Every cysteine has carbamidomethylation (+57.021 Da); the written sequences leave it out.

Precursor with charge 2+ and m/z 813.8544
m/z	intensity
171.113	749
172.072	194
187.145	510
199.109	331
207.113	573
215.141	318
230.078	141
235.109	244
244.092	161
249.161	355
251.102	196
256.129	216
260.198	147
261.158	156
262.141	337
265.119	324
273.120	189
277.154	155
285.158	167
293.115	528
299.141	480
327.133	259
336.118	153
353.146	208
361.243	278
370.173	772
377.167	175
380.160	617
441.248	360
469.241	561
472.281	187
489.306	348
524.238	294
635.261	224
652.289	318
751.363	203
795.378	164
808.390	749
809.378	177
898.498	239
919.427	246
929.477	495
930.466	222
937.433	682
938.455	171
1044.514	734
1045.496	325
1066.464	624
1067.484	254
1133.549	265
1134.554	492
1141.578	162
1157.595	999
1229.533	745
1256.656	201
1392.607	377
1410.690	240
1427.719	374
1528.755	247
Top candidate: FSYYEEGVQFDDK 0.99
Mods: none | Elemental formula: C75H99N15O26 | Monoisotopic mass: 1625.6886 Da | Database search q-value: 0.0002 | Neutral mass: 1625.694 Da | Stretches of unproven order: F1-S2, D12-K13
Assigned peaks:
y2	262.141
y3	377.167
y4	524.238
y5	652.289
y6	751.363
y7	808.390
y8	937.433
y9	1066.464
y10	1229.533
y11	1392.607
b2	235.109
y5-NH3	635.261
y8-H2O	919.427
b3-H2O	380.160
a2	207.113
a3	370.173
int(GVQ)	285.158

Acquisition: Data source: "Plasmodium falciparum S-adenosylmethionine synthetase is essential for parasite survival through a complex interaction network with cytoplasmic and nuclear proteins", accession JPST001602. The digestion used trypsin. These are HCD spectra.